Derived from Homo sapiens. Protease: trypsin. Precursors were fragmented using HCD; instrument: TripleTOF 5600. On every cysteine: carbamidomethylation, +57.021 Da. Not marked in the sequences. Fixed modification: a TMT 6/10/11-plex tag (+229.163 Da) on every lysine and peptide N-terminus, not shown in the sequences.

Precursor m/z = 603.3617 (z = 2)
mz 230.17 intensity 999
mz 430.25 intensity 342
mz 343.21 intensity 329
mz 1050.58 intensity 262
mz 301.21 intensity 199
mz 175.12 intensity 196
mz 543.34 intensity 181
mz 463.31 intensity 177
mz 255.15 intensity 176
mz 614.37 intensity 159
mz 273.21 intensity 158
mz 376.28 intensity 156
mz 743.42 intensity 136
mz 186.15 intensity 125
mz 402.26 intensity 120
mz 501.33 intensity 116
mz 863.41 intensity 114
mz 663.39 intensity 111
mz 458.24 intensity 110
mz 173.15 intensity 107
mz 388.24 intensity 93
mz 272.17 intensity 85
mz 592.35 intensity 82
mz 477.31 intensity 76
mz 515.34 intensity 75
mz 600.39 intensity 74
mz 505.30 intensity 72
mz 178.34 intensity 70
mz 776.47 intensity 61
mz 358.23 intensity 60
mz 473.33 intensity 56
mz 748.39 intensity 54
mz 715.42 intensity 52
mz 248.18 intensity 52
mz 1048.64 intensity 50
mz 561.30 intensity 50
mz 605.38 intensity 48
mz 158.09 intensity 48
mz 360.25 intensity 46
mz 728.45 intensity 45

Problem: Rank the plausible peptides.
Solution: AELAESK
Estimated confidence: 0.99
Runners-up: nothing close

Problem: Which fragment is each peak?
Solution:
* 230.17 = cleaved tag
* 273.21 = a1
* 301.21 = b1
* 376.28 = y1
* 402.26 = a2
* 430.25 = b2
* 463.31 = y2
* 515.34 = a3
* 543.34 = b3
* 592.35 = y3
* 614.37 = b4
* 663.39 = y4
* 715.42 = a5
* 743.42 = b5
* 776.47 = y5
Probable co-eluting peptide: GTLVQTK/2 at m/z 602.89, with b2 388.24, b3 501.33, b4 600.39, y3 605.38, b5 728.45